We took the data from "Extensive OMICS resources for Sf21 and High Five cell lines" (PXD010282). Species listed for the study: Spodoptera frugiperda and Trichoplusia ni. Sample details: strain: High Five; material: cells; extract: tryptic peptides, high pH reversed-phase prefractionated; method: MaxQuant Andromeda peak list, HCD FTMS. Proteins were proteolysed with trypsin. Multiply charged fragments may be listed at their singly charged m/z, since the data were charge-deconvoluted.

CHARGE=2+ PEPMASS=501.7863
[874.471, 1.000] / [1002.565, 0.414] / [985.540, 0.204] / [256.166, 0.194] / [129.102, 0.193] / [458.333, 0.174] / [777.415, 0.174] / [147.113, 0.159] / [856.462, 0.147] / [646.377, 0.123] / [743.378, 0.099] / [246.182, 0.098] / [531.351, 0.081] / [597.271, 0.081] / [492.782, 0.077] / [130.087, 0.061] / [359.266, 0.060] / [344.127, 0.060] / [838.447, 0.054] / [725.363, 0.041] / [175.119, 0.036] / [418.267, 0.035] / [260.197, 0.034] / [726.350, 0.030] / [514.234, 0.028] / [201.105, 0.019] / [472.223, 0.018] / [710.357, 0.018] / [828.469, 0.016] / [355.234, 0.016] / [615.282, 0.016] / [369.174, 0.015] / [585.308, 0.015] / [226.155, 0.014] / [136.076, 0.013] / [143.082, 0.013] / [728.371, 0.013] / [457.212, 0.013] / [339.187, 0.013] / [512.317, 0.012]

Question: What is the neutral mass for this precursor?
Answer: Result 1001.558 Da; calc: (m/z − 1.00728) × 2.

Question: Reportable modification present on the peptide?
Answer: Negative.

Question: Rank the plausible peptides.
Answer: KPMDLGTIK
Estimated confidence: almost certain, 99%

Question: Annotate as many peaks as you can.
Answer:
129.102	y(1)-H2O
130.087	y(1)-NH3
147.113	y(1)
226.155	b(2)
260.197	y(2)
339.187	b(3)-H2O
344.127	int. PMD
418.267	y(4)
457.212	int. PMDL
472.223	b(4)
492.782	prec-H2O²⁺
514.234	int. PMDLG
531.351	y(5)
585.308	b(5)
615.282	int. PMDLGT
646.377	y(6)
725.363	b(7)-H2O
726.350	b(7)-NH3
743.378	b(7)
777.415	y(7)
828.469	a(8)
838.447	b(8)-H2O
856.462	b(8)
874.471	y(8)
1002.565	prec

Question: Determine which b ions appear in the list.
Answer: b2, b4, b5, b7 and b8.

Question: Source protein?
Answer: Bromodomain-containing protein 3 isoform X1 (LOC118262292, A0A9R0EEM2, Spodoptera frugiperda), residues 99 to 107; it is shared, with other genes numbering 3.

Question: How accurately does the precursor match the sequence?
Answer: Taking 501.7863 as the calculated m/z, the error equals +0.1 ppm.